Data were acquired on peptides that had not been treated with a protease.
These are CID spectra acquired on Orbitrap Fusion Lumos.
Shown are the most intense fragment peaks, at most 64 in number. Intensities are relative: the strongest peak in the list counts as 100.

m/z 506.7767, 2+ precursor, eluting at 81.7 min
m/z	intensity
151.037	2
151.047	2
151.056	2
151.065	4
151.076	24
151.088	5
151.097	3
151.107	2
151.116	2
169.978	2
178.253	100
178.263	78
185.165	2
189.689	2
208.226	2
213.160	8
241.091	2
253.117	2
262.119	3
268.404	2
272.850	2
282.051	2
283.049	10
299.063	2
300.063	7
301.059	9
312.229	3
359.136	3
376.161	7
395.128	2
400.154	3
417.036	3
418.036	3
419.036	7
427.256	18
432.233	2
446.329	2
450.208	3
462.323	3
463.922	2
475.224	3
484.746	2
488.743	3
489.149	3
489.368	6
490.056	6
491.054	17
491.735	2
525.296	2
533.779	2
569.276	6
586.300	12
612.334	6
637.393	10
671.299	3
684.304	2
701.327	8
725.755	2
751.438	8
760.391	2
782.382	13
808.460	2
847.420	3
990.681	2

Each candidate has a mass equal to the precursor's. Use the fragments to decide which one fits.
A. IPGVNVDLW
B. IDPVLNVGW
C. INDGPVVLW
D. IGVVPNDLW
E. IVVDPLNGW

Option: E; peptide: IVVDPLNGW.

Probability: 99%
Assigned peaks: y2 (262.119) | y3 (376.161) | y5 (586.300) | y6 (701.327) | b2 (213.160) | b3 (312.229) | b4 (427.256) | b6 (637.393) | b7 (751.438) | b8 (808.460) | y3-NH3 (359.136) | y5-NH3 (569.276) | y6-NH3 (684.304) | y7-H2O (782.382) | a2 (185.165)